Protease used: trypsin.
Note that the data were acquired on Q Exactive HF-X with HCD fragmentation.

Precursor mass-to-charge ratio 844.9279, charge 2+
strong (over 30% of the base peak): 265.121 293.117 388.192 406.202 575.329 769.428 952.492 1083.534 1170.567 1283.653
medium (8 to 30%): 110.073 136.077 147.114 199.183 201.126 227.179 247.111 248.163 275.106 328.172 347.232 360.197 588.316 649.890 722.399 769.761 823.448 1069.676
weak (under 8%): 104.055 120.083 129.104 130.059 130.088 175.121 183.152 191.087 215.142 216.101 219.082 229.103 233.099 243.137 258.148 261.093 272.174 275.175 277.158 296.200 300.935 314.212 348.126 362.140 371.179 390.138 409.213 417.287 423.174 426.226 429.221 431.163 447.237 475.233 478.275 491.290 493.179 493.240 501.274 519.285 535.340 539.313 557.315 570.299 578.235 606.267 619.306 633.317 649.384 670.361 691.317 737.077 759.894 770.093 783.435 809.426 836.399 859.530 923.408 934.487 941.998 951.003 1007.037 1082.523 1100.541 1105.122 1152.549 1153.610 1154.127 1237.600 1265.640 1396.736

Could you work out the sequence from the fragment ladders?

Given a precursor m/z of 844.9279 and a charge of 2+, the neutral mass equals 1687.841 Da.

y series (read from the C-terminus; start 19.018, water plus a proton):
y1 147.114: +128.096 = K
y2 248.163: +101.049 = T
y3 347.232: +99.069 = V
y4 478.275: +131.043 = M
y5 575.329: +97.054 = P
y6 722.399: +147.070 = F
y7 823.448: +101.049 = T
y8 952.492: +129.044 = E
y9 1083.534: +131.042 = M
y10 1170.567: +87.033 = S
y11 1283.653: +113.086 = L/I
y12 1396.736: +113.083 = L/I
Subtracting the last y ion from MH+: 292.11 = perhaps E + Y (order unknown)

Stepping through the b ions from the N-terminus, beginning from a proton (1.007):
b2 293.117: +292.110 = perhaps E + Y (order unknown)
b3 406.202: +113.085 = L/I
b4 519.285: +113.083 = L/I

The steps fix <gap 292.110>LLSMETFPMVTK, where a mass stands for residues that they leave open. Each L may be isoleucine.

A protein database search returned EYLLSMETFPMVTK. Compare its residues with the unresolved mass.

Gap 292.110 -> EY (292.106)
Total: 1687.820 Da calculated, 1687.841 Da from the precursor.

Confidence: 99%
Assignments: 104.055 [Imm-M], 120.083 [Imm-F], 129.104 [y1-H2O], 130.088 [y1-NH3], 136.077 [Imm-Y], 147.114 [y1], 191.087 [int SM-CO], 199.183 [int LL-CO], 201.126 [int LS], 219.082 [int SM], 227.179 [int LL], 229.103 [int PM], 233.099 [int ME-CO], 248.163 [y2], 261.093 [int ME], 265.121 [a2], 275.106 [b2-H2O], 277.158 [int YL], 293.117 [b2], 296.200 [int LLS-H2O], 314.212 [int LLS], 328.172 [int PMV], 347.232 [y3], 348.126 [int SME], 362.140 [int MET], 388.192 [b3-H2O], 406.202 [b3], 429.221 [int PMVT], 478.275 [y4], 491.290 [a4], 501.274 [b4-H2O], 519.285 [b4], 557.315 [y5-H2O], 575.329 [y5], 722.399 [y6], 823.448 [y7], 934.487 [y8-H2O], 952.492 [y8], 1083.534 [y9], 1152.549 [y10-H2O], 1170.567 [y10], 1265.640 [y11-H2O], 1283.653 [y11], 1396.736 [y12]